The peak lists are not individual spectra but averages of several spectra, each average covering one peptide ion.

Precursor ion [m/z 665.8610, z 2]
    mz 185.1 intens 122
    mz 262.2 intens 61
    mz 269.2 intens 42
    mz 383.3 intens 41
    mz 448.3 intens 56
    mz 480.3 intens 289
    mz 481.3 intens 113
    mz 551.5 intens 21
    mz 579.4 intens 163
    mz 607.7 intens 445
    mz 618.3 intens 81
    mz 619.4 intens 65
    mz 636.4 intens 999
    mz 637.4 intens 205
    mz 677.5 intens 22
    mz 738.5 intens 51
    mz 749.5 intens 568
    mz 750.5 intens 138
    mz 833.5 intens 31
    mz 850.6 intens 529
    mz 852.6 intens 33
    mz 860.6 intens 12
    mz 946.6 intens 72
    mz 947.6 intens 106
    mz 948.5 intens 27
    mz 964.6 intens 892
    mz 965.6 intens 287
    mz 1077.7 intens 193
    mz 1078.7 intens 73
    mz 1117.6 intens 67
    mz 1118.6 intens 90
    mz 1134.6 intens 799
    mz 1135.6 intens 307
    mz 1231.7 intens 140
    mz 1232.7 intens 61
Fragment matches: [(262.2, "y2"), (480.3, "y4"), (579.4, "y5"), (636.4, "y6"), (749.5, "y7"), (850.6, "y8"), (964.6, "y9"), (1077.7, "y10"), (1134.6, "y11"), (1231.7, "y12"), (481.3, "b5"), (946.6, "y9-H2O"), (947.6, "y9-NH3"), (1117.6, "y11-NH3"), (607.7, "y12-H2O²⁺"), (677.5, "b7-H2O"), (637.4, "y6 M+1"), (750.5, "y7 M+1"), (948.5, "y9-NH3 M+1"), (965.6, "y9 M+1"), (1078.7, "y10 M+1"), (1135.6, "y11 M+1"), (1232.7, "y12 M+1")]
Sequence: VPGLNTLGVSMSR (confidence 99%)
Mods: none
Molecular formula: C56H99N17O18S
Cleavages seen: 10 of 12
Stretches of unproven order: S10-M11, S12-R13

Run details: The sample comes from Zea mays. The technique used to fragment the peptides was HCD. The fragment scans are low resolution (about ±0.5 m/z).